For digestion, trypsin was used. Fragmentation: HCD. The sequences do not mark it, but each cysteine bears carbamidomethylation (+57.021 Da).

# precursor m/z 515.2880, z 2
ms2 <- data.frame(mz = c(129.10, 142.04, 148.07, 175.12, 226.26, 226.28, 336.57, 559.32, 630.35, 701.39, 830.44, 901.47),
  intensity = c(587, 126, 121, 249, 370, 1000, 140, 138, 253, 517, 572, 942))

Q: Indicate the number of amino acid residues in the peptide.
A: Its length is 10 residues.

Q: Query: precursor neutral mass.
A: That works out to 1028.561 Da: (m/z − 1.00728) × 2.

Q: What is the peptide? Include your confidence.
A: KAEAAEALAR 99%

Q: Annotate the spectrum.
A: y1 175.12, y5 559.32, y6 630.35, y7 701.39, y8 830.44, y9 901.47